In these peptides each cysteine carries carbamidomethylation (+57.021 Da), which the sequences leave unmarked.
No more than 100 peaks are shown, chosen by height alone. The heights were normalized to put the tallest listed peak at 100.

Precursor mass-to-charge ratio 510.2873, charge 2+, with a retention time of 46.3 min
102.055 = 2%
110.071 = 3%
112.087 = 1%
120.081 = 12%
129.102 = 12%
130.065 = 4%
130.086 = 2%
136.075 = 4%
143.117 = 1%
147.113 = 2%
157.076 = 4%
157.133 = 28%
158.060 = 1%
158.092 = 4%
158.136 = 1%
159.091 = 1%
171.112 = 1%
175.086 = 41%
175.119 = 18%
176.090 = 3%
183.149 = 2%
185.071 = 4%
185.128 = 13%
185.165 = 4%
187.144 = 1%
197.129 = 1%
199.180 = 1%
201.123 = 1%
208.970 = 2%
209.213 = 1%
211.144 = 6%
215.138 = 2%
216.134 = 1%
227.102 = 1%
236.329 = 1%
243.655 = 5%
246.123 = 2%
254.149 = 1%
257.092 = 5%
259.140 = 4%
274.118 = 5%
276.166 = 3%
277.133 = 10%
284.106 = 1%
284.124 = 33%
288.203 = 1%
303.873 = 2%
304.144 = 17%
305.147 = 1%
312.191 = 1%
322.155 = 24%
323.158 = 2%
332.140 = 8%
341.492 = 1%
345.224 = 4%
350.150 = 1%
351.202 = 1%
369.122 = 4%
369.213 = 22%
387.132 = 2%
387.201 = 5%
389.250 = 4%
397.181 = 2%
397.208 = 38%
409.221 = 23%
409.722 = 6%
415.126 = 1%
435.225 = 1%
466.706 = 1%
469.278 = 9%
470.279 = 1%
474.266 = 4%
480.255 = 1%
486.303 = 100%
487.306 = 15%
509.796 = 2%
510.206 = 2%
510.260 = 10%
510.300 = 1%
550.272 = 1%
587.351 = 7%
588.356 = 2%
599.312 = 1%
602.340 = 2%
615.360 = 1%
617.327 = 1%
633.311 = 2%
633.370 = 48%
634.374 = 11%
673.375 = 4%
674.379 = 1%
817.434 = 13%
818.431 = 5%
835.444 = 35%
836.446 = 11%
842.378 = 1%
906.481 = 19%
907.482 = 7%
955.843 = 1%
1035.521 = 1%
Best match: LAW(ox)FPLTR
ID confidence: 90%
Modifications: oxidation on W3 | Chemical formula: C50H74N12O11 | Theoretical neutral mass: 1018.5600 Da | Error: +0.0 ppm | Matched intensity: 60% | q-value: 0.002 | Source protein: Dysferlin (DYSF, O75923) | Organism: Homo sapiens | Stretches of unproven order: none
Peaks accounted for: 175.119 y1, 276.166 y2, 389.250 y3, 486.303 y4, 243.655 y4++, 633.370 y5, 835.444 y6, 906.481 y7, 185.128 b2, 387.201 b3, 158.092 y1-NH3, 259.140 y2-NH3, 469.278 y4-NH3, 615.360 y5-H2O, 817.434 y6-H2O, 409.221 y6-H2O++, 157.133 a2, 183.149 internal PL-CO, 187.144 internal LT-CO, 197.129 internal LT-H2O, 211.144 internal PL, 215.138 internal LT, 246.123 internal AW(ox)-CO, 274.118 internal AW(ox), 312.191 internal PLT, 322.155 internal W(ox)F-CO, 350.150 internal W(ox)F, 112.087 immonium R-NH3, 120.081 immonium F, 159.091 immonium W, 158.136 a2 isotope, 323.158 internal W(ox)F-CO isotope, 409.722 y6-H2O++ isotope, 470.279 y4-NH3 isotope, 487.306 y4 isotope, 634.374 y5 isotope, 818.431 y6-H2O isotope, 836.446 y6 isotope, 907.482 y7 isotope

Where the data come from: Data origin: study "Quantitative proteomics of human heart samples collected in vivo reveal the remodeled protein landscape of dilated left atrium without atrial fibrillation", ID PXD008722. The sample derives from Homo sapiens. Deep label-free proteomics of cardiac biopsies taken during mitral valve surgery from patients with mitral valve regurgitation and dilated left atrium but no atrial fibrillation, comparing right atrium, left atrium and left ventricle. These runs cover only right atrial biopsies from three individuals, each pre-fractionated into 12 high-pH fractions. Recorded for this sample: material: right atrium biopsy; clinical group: mitral valve regurgitation; fraction: 7. Cleaved with trypsin. Setup: Q Exactive, HCD.